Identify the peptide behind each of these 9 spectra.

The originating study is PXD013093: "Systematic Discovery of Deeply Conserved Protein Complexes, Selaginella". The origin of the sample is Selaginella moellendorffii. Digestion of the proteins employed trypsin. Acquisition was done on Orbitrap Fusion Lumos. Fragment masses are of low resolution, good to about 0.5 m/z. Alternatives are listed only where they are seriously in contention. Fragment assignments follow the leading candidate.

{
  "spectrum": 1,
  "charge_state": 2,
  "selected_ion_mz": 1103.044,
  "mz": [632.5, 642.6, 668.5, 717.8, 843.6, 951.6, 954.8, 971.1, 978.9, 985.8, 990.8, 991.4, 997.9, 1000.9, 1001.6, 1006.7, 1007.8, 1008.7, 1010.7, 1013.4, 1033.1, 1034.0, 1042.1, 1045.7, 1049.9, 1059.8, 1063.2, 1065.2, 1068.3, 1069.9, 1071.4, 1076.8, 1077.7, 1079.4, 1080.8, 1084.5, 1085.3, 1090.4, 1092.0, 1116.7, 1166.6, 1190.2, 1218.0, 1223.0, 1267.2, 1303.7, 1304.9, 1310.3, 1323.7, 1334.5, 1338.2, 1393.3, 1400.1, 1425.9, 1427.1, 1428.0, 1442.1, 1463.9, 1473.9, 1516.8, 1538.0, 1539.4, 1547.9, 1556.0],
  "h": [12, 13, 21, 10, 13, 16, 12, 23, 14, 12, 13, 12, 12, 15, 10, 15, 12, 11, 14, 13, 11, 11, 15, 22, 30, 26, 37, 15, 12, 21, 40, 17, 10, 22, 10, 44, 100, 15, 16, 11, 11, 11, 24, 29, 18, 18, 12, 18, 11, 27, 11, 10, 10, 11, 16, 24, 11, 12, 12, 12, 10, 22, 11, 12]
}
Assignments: 632.5 (b5-H2O+) | 668.5 (y6+) | 1010.7 (y9+) | 1080.8 (b9-H2O+) | 1223.0 (y11+) | 1323.7 (b11+) | 1427.1 (y13+) | 1538.0 (b13+) | 1556.0 (y14+)
Candidate peptides:
1) M(+15.99)EFLLEGFDPQTISVFSTK | high
Formula: C101H153N21O32S

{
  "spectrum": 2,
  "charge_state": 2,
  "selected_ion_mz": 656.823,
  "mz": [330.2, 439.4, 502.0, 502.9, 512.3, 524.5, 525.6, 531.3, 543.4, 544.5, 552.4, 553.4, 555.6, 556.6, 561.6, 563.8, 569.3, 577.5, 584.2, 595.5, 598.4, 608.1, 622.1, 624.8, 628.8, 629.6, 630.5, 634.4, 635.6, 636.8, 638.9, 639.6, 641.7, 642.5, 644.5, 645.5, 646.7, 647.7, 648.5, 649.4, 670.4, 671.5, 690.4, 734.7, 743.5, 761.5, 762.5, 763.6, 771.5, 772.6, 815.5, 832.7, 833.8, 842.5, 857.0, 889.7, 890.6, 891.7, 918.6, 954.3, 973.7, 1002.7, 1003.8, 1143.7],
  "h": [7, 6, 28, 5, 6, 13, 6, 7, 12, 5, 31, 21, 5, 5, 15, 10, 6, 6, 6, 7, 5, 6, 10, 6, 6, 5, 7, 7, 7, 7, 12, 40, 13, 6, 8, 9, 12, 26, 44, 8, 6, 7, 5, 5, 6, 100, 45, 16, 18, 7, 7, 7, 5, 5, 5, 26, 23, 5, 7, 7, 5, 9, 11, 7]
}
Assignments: 502.0 (y11++) | 524.5 (a5+) | 552.4 (b5+) | 647.7 (precursor-H2O++) | 649.4 (b6+) | 743.5 (y8-H2O+) | 761.5 (y8+) | 762.5 (y8+ isotope) | 815.5 (y9-NH3+) | 889.7 (y10+) | 1002.7 (y11+)
Candidate peptides:
1) FYLGAPGNGAAM(+15.99)K | high
Formula: C59H89N15O17S

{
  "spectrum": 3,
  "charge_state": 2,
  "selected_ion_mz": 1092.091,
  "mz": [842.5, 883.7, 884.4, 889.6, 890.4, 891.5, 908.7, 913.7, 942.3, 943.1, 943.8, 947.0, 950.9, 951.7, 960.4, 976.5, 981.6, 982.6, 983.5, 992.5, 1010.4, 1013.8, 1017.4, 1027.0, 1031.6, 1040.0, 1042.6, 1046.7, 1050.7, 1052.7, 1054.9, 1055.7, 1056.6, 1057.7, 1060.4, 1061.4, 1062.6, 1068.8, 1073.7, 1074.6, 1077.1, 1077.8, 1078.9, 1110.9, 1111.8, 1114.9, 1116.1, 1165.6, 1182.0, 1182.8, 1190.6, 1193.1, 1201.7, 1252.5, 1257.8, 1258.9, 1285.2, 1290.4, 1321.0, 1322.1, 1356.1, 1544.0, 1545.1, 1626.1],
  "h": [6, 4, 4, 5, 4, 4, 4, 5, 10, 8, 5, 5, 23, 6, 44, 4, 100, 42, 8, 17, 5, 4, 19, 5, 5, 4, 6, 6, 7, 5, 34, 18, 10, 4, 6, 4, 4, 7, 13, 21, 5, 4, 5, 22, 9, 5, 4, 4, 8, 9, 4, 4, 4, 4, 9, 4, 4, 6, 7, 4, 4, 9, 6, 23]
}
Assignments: 908.7 (b9-H2O+) | 1013.8 (y10+) | 1073.7 (b10+) | 1110.9 (y11+) | 1111.8 (y11+ isotope) | 1257.8 (y12+) | 1258.9 (y12+ isotope) | 1544.0 (y15+) | 1545.1 (y15+ isotope) | 1626.1 (b16+)
Candidate peptides:
1) QGLVIEGTQFPPGLTSPVSQK | high
Formula: C98H159N25O31

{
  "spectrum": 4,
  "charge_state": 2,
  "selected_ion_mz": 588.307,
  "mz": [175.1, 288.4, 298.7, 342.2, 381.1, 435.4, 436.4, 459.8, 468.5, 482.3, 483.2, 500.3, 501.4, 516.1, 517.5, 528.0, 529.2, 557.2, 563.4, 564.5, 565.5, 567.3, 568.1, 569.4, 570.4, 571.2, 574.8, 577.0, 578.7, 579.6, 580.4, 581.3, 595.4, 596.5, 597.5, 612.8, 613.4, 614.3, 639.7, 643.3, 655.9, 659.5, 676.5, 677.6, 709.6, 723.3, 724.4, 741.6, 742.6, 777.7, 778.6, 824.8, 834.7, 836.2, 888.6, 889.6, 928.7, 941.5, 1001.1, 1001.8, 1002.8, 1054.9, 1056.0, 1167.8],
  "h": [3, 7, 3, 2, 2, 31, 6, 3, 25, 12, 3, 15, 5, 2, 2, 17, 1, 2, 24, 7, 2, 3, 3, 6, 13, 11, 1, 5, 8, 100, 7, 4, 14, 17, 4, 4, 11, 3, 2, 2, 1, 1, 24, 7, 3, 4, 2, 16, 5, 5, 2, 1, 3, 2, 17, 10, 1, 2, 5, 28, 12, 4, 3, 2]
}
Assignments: 288.4 (y2+) | 435.4 (y3+) | 436.4 (y3+ isotope) | 468.5 (y8++) | 482.3 (b5-H2O+) | 483.2 (b5-H2O+ isotope) | 500.3 (b5+) | 501.4 (b5+ isotope) | 563.4 (y4+) | 564.5 (y4+ isotope) | 579.6 (precursor-H2O++) | 595.4 (b6-H2O+) | 596.5 (b6-NH3+) | 597.5 (b6-NH3+ isotope) | 613.4 (b6+) | 614.3 (b6+ isotope) | 676.5 (y5+) | 677.6 (y5+ isotope) | 741.6 (b7+) | 742.6 (b7+ isotope) | 834.7 (y7+) | 888.6 (b8+) | 889.6 (b8+ isotope) | 1001.8 (b9+) | 1002.8 (b9+ isotope)
Candidate peptides:
1) (-17.03)-QETGTLQFIR | very high
Formula: C52H82N14O17

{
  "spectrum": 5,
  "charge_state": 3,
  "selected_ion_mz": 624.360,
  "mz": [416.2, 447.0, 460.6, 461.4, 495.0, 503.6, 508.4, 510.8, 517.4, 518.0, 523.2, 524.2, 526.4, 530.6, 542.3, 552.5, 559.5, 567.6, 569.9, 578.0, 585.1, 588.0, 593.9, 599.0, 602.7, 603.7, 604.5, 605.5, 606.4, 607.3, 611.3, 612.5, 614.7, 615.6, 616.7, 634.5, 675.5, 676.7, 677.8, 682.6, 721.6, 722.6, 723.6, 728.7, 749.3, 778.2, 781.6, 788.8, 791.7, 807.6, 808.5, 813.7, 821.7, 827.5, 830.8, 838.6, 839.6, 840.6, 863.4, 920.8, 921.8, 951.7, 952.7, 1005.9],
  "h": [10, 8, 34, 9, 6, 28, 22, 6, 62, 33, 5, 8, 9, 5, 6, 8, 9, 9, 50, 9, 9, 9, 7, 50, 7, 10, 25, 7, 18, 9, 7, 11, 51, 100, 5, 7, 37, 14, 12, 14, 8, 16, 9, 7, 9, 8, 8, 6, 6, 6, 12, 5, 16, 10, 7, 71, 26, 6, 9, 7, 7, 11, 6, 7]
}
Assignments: 460.6 (b8++) | 508.4 (b4+) | 517.4 (y5+ or b9++) | 599.0 (b10++) | 604.5 (y6+) | 605.5 (y6+ isotope) | 634.5 (b11++) | 675.5 (y7+) | 676.7 (y7+ isotope) | 682.6 (y13++) | 728.7 (b13++) | 778.2 (b14++) | 807.6 (b7+) | 827.5 (b15++) | 838.6 (y8+) | 839.6 (y8+ isotope) | 863.4 (b16++) | 920.8 (b8+) | 951.7 (y9+) | 952.7 (y9+ isotope)
Candidate peptides:
1) HKEILGELLYASTVVAK | very high
Formula: C86H143N21O25

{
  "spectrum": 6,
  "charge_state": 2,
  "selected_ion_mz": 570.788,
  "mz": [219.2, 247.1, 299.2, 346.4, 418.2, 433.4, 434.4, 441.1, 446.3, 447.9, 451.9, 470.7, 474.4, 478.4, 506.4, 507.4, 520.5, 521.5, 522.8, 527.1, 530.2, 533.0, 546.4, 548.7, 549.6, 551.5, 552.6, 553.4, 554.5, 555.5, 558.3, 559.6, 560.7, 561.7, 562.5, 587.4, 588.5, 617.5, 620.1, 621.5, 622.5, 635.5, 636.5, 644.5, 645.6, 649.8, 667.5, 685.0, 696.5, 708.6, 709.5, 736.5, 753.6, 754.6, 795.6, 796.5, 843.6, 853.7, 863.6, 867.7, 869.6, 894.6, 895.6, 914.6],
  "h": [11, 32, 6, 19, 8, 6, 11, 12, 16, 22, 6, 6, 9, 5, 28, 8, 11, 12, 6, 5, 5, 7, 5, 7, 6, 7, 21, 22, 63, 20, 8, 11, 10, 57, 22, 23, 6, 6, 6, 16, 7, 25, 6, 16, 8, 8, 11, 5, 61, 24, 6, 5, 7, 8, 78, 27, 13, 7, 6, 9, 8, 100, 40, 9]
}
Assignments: 219.2 (a2+) | 247.1 (b2+) | 346.4 (b3+) | 433.4 (b4+) | 447.9 (y8++) | 506.4 (y4+) | 507.4 (y4+ isotope) | 520.5 (b5+) | 521.5 (y9++) | 561.7 (precursor-H2O++) | 617.5 (b6-H2O+) | 621.5 (y5+) | 622.5 (y5+ isotope) | 635.5 (b6+) | 636.5 (b6+ isotope) | 708.6 (y6+) | 709.5 (y6+ isotope) | 795.6 (y7+) | 796.5 (y7+ isotope) | 894.6 (y8+) | 895.6 (y8+ isotope)
Candidate peptides:
1) VFVSSDPSFR | very high
Formula: C52H77N13O16

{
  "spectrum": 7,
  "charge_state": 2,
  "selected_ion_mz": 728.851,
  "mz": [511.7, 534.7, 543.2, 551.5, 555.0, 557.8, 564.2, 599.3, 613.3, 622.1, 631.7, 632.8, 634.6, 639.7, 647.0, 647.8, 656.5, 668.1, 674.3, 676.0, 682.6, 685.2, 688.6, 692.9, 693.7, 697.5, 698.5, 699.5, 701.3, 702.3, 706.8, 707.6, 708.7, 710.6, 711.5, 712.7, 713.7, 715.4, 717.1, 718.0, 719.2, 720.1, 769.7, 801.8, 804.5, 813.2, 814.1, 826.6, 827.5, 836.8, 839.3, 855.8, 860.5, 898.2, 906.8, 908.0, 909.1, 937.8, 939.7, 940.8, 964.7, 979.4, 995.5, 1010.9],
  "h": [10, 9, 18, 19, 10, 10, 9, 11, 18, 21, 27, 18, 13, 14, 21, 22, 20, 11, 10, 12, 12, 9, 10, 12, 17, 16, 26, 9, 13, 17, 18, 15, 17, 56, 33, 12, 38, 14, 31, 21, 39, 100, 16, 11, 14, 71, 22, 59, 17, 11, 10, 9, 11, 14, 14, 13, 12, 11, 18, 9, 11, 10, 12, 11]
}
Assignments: 551.5 (y5+) | 698.5 (y6+) | 699.5 (y6+ isotope) | 720.1 (precursor-H2O++) | 826.6 (y8+) | 827.5 (y8+ isotope) | 939.7 (y9+) | 940.8 (y9+ isotope)
Candidate peptides:
1) MDSIALGAFGAM(+15.99)TR | high
Formula: C61H101N17O20S2

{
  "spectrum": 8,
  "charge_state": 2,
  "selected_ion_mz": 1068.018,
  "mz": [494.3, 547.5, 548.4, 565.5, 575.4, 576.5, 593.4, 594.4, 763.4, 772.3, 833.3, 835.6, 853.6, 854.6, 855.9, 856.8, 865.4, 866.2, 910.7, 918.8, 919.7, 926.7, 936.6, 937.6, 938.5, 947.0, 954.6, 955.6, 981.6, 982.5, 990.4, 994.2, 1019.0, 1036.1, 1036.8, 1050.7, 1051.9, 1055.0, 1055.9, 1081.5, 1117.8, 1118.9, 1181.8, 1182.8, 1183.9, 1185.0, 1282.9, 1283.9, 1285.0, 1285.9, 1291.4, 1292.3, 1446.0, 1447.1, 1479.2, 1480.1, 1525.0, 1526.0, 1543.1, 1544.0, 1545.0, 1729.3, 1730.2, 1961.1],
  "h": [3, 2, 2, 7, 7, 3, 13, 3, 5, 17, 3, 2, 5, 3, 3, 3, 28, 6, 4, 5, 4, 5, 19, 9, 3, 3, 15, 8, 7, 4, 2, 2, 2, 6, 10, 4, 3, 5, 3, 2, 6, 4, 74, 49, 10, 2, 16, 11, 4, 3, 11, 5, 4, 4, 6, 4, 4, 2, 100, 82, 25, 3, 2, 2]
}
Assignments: 565.5 (a5+) | 575.4 (b5-H2O+) | 593.4 (b5+) | 594.4 (b5+ isotope) | 772.3 (y13++) | 835.6 (b7-H2O+) | 853.6 (b7+) | 854.6 (b7+ isotope) | 865.4 (y14++) | 910.7 (y7+) | 926.7 (a8+) | 936.6 (b8-H2O+) | 937.6 (b8-H2O+ isotope) | 954.6 (b8+) | 955.6 (b8+ isotope) | 1181.8 (y10+) | 1182.8 (y10+ isotope) | 1282.9 (y11+) | 1283.9 (y11+ isotope) | 1446.0 (y12+) | 1447.1 (y12+ isotope) | 1525.0 (y13-H2O+) | 1526.0 (y13-H2O+ isotope) | 1543.1 (y13+) | 1544.0 (y13+ isotope)
Candidate peptides:
1) VGSYWPYTPSSQM(+15.99)LYALR | very high
Formula: C99H143N23O28S | Species: Selaginella moellendorffii

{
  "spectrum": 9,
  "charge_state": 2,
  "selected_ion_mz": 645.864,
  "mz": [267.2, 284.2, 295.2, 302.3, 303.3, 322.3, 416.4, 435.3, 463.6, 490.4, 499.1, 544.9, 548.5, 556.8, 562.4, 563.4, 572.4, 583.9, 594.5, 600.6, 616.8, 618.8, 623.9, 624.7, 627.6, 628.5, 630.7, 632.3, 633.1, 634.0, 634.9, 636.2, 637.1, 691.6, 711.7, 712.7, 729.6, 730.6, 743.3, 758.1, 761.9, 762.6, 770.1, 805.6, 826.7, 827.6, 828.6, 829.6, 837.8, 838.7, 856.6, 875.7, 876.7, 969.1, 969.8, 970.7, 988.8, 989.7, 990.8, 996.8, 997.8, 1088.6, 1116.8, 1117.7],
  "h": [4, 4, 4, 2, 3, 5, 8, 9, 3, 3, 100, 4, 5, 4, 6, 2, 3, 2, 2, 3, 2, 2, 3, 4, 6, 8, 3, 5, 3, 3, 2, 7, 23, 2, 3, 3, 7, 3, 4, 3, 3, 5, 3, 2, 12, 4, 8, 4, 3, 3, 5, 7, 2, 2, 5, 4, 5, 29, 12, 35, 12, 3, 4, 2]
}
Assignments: 295.2 (b2+) | 303.3 (y2+) | 416.4 (y3+) | 435.3 (a4+) | 499.1 (y9++) | 562.4 (b5+) | 563.4 (b5+ isotope) | 600.6 (y5+) | 637.1 (precursor-H2O++) | 691.6 (b6+) | 711.7 (y6-H2O+) | 729.6 (y6+) | 730.6 (y6+ isotope) | 762.6 (b7+) | 828.6 (y7+) | 829.6 (y7+ isotope) | 875.7 (b8+) | 876.7 (b8+ isotope) | 988.8 (b9+) | 996.8 (y9+) | 997.8 (y9+ isotope) | 1116.8 (b10+) | 1117.7 (b10+ isotope)
Candidate peptides:
1) FFPAVEALLQR | very high
Formula: C62H95N15O15 | Species: Selaginella moellendorffii